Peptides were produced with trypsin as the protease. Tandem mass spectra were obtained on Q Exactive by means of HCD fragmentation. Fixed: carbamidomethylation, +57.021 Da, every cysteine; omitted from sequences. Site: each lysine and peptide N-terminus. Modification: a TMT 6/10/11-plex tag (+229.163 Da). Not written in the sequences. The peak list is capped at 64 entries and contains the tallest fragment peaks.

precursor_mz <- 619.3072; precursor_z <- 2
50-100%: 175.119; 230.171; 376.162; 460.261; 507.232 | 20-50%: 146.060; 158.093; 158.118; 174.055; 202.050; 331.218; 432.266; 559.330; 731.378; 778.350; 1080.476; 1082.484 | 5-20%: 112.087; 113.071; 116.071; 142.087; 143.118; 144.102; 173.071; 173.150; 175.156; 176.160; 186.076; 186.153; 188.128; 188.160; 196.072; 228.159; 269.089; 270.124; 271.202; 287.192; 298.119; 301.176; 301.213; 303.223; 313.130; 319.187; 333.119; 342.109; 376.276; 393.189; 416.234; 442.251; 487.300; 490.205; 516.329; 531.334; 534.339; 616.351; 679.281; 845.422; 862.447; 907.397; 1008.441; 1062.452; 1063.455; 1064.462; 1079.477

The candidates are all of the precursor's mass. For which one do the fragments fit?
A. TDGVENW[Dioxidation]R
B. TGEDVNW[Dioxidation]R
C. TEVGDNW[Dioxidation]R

The peptide is TEVGDNW[Dioxidation]R (C). Matches among the b and y ions: 7 for A, 7 for B and 12 for C.

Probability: 0.90
Ion assignments: y3 (507.232), whole tag (230.171), b2 (460.261), y2-NH3 (376.162), y1 (175.119), b5 (731.378), b1 (331.218), y1-NH3 (158.093), a2 (432.266), b3 (559.330), y6 (778.350), imm. R-NH3 (112.087), b4 (616.351), y3-NH3 (490.205), a1 (303.223), b6 (845.422), y5 (679.281), a3 (531.334), b2-H2O (442.251), internal-NW[Dioxidation] (333.119), y7 (907.397), y2 (393.189)